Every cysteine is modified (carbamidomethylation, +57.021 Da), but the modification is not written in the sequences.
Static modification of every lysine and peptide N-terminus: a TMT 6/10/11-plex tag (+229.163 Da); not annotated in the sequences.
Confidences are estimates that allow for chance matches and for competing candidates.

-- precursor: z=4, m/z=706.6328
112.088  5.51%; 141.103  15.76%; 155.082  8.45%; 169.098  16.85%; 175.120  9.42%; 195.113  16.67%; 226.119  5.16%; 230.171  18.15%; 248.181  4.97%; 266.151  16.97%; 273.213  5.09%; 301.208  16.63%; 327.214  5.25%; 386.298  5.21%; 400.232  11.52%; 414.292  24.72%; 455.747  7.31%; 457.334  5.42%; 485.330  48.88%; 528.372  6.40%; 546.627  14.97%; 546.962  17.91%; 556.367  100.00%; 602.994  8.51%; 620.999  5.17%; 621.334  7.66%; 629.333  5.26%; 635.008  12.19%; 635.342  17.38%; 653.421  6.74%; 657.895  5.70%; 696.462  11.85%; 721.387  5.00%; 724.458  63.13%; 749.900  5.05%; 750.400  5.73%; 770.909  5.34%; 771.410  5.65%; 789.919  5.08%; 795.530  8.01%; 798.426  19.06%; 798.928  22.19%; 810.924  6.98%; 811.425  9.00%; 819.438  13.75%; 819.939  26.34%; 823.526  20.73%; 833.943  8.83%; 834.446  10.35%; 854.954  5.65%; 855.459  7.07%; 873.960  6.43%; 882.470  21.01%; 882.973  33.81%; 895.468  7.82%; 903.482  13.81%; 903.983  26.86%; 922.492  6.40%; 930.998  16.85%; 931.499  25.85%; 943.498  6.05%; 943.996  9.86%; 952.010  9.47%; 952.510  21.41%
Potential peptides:
  ALAAPAVPPAPGPPGPRS[+79.9663]PQREPQR [99%]
Elemental formula: C119[13C]4H201N37[15N]O36P; Backbone bonds with an ion: 10 of 24; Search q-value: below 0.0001; Protein: Serine/threonine-protein kinase PAK 4 (Pak4, Q8BTW9); Location: 276-300; Order not shown by the fragments: P8-S18, P19-E22, P23-Q24
Matched peaks: 112.088: Imm-R-NH3; 141.103: internal-AP-CO; 155.082: internal-PG; 169.098: internal-AP; 175.120: y1+; 195.113: internal-PP; 226.119: internal-PQ; 230.171: whole tag; 266.151: internal-PPA; 273.213: a1+; 301.208: b1+; 386.298: a2+; 400.232: y3+; 414.292: b2+; 455.747: y7++; 457.334: a3+; 485.330: b3+; 528.372: a4+; 556.367: b4+; 653.421: b5+; 696.462: a6+; 724.458: b6+; 770.909: y14-H3PO4++; 771.410: y14-H3PO4++ 13C; 795.530: a7+; 819.438: y15-H3PO4++; 819.939: y15-H3PO4++ 13C; 823.526: b7+; 854.954: y16-H3PO4++; 855.459: y16-H3PO4++ 13C; 903.482: y17-H3PO4++; 903.983: y17-H3PO4++ 13C; 952.010: y18-H3PO4++; 952.510: y18-H3PO4++ 13C

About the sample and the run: The sample was prepared from Mus musculus. Digestion protease: trypsin. Precursor fragmentation: HCD.